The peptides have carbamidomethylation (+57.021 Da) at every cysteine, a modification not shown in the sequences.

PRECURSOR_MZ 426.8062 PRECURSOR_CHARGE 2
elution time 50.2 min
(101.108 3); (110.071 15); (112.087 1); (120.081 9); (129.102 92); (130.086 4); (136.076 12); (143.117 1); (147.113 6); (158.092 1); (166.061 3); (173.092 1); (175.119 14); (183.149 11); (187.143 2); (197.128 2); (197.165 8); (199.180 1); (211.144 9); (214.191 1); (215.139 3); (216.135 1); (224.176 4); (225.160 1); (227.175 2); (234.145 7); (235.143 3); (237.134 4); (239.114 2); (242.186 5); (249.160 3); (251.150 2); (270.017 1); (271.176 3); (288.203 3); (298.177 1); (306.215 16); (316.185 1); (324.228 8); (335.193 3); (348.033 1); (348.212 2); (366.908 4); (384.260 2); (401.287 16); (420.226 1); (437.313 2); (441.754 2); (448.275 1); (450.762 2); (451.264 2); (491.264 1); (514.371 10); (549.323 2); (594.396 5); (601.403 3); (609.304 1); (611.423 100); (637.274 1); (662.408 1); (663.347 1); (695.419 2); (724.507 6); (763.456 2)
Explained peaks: 101.108 (a1+), 112.087 (immonium R-NH3), 158.092 (y1-NH3+), 175.119 (y1+), 183.149 (IP-CO internal), 199.180 (II-CO internal), 211.144 (IP internal), 214.191 (a2+), 224.176 (b2-H2O+), 225.160 (b2-NH3+), 227.175 (II internal), 242.186 (b2+), 271.176 (y2-NH3+), 288.203 (y2+), 306.215 (y5++), 324.228 (IPI internal), 384.260 (y3-NH3+), 401.287 (y3+), 437.313 (IPII internal), 514.371 (y4+), 594.396 (y5-NH3+), 611.423 (y5+), 724.507 (y6+)
Likeliest peptide: KIPIIIR
Confidence in the match: 99%
Precursor mass error: +2.6 ppm
Cleavages seen: 6 of 6
From protein: DNA-directed RNA polymerases I, II, and III subunit RPABC2 (POLR2F, P61218)
Protein's organism: Homo sapiens
Precursor neutral mass: 851.598 Da
Order not shown by the fragments: none

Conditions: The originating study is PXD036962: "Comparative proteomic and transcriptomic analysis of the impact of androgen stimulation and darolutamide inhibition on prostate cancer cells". In terms of species, the sample is from Homo sapiens. Recorded for this sample: strain: VCaP; material: prostate cancer cell line. Cleaved with trypsin. Acquisition: HCD on Q Exactive Plus.